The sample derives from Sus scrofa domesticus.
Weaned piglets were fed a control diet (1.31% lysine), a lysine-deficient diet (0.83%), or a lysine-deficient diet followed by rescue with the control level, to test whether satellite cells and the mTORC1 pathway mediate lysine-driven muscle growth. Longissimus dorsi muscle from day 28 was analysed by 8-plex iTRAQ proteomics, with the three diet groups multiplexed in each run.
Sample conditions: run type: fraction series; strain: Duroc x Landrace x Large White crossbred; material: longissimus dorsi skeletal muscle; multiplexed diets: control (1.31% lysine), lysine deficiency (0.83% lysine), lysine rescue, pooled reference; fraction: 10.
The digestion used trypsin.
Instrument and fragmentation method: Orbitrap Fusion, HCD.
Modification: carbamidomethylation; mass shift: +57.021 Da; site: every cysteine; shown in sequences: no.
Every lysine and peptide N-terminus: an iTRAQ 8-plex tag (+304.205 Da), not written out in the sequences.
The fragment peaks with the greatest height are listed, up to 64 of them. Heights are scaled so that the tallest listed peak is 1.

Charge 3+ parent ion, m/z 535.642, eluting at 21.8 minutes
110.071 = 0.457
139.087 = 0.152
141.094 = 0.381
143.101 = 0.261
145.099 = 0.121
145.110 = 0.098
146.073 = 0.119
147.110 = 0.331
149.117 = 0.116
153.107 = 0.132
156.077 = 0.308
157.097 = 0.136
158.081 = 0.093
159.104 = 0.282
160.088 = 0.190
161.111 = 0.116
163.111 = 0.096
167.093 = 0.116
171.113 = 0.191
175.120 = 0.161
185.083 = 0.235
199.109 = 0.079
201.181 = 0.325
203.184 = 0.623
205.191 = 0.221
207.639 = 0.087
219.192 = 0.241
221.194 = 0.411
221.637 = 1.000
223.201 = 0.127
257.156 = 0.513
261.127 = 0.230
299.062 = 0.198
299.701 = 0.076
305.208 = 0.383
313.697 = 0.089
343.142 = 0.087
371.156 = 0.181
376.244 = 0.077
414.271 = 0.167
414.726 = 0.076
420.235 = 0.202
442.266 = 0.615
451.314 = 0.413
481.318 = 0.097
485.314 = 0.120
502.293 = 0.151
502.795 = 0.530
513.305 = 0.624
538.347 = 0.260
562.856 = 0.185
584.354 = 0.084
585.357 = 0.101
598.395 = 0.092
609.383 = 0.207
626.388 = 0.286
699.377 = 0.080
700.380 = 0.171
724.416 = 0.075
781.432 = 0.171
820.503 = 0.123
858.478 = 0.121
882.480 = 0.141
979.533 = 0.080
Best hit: HALPTGDASK
Confidence in the match: near certain, 99%
Molecular formula: C56[13C]14H117N19[15N]2O21
Calculated monoisotopic mass: 1603.9143 Da
Intensity explained: 41%
Cleavage: one end was not made by the enzyme
Interpreted peaks: 110.07: imm H, 221.64: b1++, 257.16: b2++, 305.21: tag ion, 313.70: b3++, 371.16: int PTGD, 414.27: a1, 442.27: b1, 451.31: y1, 485.31: a2, 513.31: b2, 538.35: y2, 598.40: a3, 609.38: y3, 626.39: b3, 724.42: y4, 781.43: y5, 882.48: y6, 979.53: y7